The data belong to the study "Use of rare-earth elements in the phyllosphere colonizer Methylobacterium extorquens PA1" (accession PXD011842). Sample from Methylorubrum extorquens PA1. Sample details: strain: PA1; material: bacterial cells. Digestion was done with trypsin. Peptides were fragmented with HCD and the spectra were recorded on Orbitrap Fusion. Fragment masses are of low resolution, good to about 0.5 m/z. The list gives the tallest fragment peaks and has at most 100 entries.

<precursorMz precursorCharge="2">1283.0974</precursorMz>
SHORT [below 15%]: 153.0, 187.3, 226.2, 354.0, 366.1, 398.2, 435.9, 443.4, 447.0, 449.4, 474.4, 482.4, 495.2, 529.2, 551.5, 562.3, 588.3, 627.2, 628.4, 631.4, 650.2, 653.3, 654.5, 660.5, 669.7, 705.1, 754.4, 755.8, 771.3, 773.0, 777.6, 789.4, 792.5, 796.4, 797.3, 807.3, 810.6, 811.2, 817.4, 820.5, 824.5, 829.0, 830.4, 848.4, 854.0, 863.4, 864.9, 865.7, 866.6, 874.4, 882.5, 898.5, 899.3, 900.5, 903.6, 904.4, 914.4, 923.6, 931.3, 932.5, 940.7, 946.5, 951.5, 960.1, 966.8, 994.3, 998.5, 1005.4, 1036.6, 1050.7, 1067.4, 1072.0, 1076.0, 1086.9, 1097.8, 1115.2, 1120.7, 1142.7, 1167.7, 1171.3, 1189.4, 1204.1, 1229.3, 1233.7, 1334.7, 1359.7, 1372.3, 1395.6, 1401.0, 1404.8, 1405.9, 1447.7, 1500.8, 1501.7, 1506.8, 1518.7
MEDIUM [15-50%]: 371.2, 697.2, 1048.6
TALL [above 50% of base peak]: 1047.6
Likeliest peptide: GMADDETQPNTATSVPPVGPNDPVR [confident, 99%]
Modified residues: none
Molecular formula: C106H169N31O41S
Monoisotopic mass: 2564.1813 Da
Precursor error: -0.4 ppm
Share of listed intensity explained: 35%
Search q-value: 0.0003
Protein's organism: Methylorubrum extorquens
Measured neutral mass: 2564.180 Da
Fragment ions: 371.2: y3, 697.2: y6, 754.4: y7, 830.4: b8-H2O, 848.4: b8, 932.5: y9-H2O, 1047.6: y10, 1048.6: y10 M+1, 1233.7: y12, 1334.7: y13, 1501.7: b15-NH3, 1506.8: y15, 1518.7: b15